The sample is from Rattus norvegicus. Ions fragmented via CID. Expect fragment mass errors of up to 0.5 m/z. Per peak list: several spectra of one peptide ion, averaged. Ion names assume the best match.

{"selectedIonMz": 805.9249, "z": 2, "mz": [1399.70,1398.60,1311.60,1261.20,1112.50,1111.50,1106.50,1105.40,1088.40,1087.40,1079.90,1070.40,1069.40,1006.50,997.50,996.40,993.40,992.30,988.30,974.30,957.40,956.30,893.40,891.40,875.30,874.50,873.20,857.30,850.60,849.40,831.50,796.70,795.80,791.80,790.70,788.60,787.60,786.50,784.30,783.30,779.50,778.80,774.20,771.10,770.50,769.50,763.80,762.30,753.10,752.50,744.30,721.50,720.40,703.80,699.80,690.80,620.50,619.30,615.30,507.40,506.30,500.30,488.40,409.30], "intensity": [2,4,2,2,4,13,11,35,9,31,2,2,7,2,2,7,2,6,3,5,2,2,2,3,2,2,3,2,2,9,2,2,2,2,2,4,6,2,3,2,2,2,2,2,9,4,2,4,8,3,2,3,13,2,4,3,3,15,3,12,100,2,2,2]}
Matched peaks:
500.30,b5
506.30,y4
507.40,y4 13C
615.30,b6
619.30,y5
690.80,y12-H2O++
699.80,y12++
720.40,y6
721.50,y6 13C
744.30,b7-H2O
762.30,b7
849.40,y7
850.60,y7 13C
891.40,b8
992.30,b9
993.40,b9 13C
996.40,y8
997.50,y8 13C
1087.40,b10-H2O
1088.40,b10-H2O 13C
1105.40,b10
1106.50,b10 13C
1111.50,y9
1112.50,y9 13C
1398.60,y12
1399.70,y12 13C
Hits: {"LVSSLDFETLPSFR": "almost certain"}
Mods: none
Elemental formula: C74H115N17O23
Matched intensity: 74%
Residues the ladder does not order: L1-V2, S3-L5, P11-R14